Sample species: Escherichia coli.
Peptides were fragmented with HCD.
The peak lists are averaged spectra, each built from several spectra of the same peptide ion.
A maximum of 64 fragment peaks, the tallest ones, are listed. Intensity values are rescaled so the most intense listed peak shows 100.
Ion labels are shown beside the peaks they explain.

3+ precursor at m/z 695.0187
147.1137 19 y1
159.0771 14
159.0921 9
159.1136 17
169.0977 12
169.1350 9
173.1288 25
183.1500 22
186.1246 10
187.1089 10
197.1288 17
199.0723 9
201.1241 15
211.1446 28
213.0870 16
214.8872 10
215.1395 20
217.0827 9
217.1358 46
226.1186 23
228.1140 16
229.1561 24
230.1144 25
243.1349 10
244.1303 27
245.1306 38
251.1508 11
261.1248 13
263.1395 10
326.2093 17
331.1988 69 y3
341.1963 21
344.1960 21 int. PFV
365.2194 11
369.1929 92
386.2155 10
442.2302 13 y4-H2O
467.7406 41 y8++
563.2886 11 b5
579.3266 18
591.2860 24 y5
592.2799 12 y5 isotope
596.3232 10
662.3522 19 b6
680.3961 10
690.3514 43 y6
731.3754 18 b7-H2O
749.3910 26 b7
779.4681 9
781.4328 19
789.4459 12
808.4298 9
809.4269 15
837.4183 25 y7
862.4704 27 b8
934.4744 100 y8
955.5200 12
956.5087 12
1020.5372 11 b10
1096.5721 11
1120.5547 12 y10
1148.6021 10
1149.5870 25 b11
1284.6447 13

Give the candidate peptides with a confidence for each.
- KFTGEVSLTGQ(deam)PFVMEPSK (confidence 99%)

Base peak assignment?
The peak at m/z 934.4744 is assigned to y8, which represents the last 8 residues (PFVMEPSK), charge 1+.

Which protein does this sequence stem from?
Elongation factor Ts (tsf, P0A6P1), residues 222 to 240.

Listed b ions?
b5, b6, b7, b8, b10 and b11.

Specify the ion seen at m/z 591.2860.
The peak at m/z 591.2860 is assigned to y5, which represents the last 5 residues (MEPSK), charge 1+.